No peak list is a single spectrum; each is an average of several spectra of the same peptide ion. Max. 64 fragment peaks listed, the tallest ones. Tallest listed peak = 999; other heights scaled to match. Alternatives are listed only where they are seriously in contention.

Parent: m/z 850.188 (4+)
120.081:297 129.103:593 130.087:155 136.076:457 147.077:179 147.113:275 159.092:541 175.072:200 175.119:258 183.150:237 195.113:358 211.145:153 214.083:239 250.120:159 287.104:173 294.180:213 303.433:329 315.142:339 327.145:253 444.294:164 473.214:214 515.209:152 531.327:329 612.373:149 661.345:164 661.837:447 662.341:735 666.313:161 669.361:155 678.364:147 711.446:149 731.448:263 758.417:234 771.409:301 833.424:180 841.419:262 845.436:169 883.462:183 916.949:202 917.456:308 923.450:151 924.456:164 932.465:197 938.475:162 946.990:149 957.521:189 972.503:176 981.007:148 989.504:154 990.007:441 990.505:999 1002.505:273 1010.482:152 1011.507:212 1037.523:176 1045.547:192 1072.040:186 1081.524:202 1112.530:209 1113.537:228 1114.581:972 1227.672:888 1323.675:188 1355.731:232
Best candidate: ADKIAIVN[+0.9840]M[+15.9949]GSLFQQVAQKTGVSNTLENEFK
Conf.: 80%
Also possible: ADKIAIVNM[+15.9949]GSLFQQVAQKTGVSN[+0.9840]TLENEFK (prob. 5%)
Protein match: Chaperone protein Skp (skp, P0AEU7)
Protein's organism: Escherichia coli
Ion assignments under the best match:
- imm. F, 120.081
- y1-H2O, 129.103
- y1-NH3, 130.087
- y1, 147.113
- y2, 294.180
- b6, 612.373
- y5, 666.313
- b7, 711.446
- y15++, 833.424
- y17-NH3++, 938.475
- y17++, 946.990
- y18-NH3++, 1002.505
- b20-H2O++, 1072.040
- y9, 1081.524

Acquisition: Derived from Escherichia coli. The data were collected using HCD fragmentation.